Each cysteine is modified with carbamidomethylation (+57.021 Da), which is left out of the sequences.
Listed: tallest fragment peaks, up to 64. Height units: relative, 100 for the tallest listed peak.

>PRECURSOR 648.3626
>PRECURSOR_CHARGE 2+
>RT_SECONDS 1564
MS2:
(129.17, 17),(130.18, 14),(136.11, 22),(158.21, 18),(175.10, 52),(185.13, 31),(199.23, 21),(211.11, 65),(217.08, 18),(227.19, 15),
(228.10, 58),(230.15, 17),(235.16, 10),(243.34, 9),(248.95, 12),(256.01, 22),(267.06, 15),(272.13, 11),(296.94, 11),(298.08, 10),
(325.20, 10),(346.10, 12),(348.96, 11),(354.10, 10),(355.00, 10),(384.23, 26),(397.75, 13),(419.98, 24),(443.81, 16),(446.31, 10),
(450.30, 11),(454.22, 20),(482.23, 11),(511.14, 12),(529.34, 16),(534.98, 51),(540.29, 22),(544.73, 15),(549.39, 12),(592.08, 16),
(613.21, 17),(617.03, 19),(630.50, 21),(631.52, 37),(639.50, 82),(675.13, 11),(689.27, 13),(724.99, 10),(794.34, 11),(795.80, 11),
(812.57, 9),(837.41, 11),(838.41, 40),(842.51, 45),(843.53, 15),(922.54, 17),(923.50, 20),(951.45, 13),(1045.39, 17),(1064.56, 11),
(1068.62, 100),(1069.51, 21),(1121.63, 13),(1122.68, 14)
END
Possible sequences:
1. ARPEGANAAIIGR 99%
PTMs: none | Formula: C54H94N20O17 | Calculated monoisotopic mass: 1294.7106 Da | Error: +0.1 ppm | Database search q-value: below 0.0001 | Precursor neutral mass: 1294.711 Da
Assigned peaks: y11 1068.62, precursor-H2O 2+ 639.50, b2-NH3 211.11, b2 228.10, y1 175.10, y11 2+ 534.98, y9 842.51, b9 838.41, y11 iso1 1069.51, a10 923.50, b4 454.22, y5 529.34, y9 iso1 843.53, b12 1121.63, b10 951.45, b5 511.14, b11 1064.56, b3 325.20

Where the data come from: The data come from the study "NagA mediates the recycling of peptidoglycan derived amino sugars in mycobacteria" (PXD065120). Organism: Mycolicibacterium smegmatis. Recorded for this sample: material: whole cells; medium: Middlebrook 7H9; time: mid-exponential phase (OD600 0.8); genotype: wild type. Peptides were produced with trypsin as the protease. Run on Orbitrap Fusion. Fragment tolerance: 0.5 m/z.